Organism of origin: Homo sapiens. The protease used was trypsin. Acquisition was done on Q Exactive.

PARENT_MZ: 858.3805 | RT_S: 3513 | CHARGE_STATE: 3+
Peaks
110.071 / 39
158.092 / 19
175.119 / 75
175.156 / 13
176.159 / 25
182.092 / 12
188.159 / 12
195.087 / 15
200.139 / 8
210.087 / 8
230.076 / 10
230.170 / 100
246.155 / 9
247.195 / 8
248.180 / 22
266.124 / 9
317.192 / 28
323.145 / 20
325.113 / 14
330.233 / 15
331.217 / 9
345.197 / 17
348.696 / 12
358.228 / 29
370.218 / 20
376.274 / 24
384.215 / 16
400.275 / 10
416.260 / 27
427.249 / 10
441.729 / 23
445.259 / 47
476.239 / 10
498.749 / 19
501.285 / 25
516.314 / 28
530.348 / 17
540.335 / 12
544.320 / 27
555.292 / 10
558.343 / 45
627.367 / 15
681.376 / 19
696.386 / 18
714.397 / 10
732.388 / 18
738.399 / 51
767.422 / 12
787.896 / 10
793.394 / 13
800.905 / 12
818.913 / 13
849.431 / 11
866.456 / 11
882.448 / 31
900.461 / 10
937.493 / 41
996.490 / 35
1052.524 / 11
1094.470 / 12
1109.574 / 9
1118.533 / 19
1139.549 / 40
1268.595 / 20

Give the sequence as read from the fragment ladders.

Charge 3+ and m/z 858.3805 put the neutral mass of the precursor at 2572.120 Da.

y series, reading in from the C-terminus, initial value water plus a proton (19.018):
y1 175.119: +156.101 = R
y2 246.155: +71.036 = A
y3 317.192: +71.037 = A
y4 416.260: +99.068 = V
y5 544.320: +128.060 = Q
y6 681.376: +137.056 = H
y7 738.399: +57.023 = G
y8 866.456: +128.057 = Q
y9 937.493: +71.037 = A
y10 1052.524: +115.031 = D
y11 1139.549: +87.025 = S
y12 1268.595: +129.046 = E
Last y -> MH+ (whole peptide): 1304.53 = an unassigned stretch

From the N-terminus, the b series, with one proton (1.007) as its origin:
b1 358.228: +357.221 = Q with the terminal +229.16
b2 445.259: +87.031 = S
b3 558.343: +113.084 = L/I

From b 558.343, y 1268.595 and the neutral mass: 747.20 = an unassigned stretch

From these steps alone: [TMT6plex]-QSL(747.20 Da)ESDAQGHQVAAR. L stands for leucine or isoleucine, which have the same mass.

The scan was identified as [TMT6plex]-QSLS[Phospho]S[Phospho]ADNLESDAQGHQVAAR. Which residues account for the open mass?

747.20: S[Phospho]S[Phospho]ADNL, 747.188 by calculation
Its calculated mass is 2572.116 Da, and the precursor gives 2572.120.

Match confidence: confident, 98%
Fragment assignments:
110.071 H immonium
158.092 y1-NH3+
175.119 y1+
195.087 int. GH
230.076 int. DN
230.170 whole tag
246.155 y2+
266.124 int. HQ
317.192 y3+
323.145 int. QGH
330.233 a1+
358.228 b1+
416.260 y4+
427.249 b2-H2O+
445.259 b2+
530.348 a3+
540.335 b3-H2O+
544.320 y5+
558.343 b3+
627.367 b4-H3PO4+
681.376 y6+
738.399 y7+
849.431 y8-NH3+
866.456 y8+
937.493 y9+
1052.524 y10+
1094.470 b8-H3PO4+
1139.549 y11+
1268.595 y12+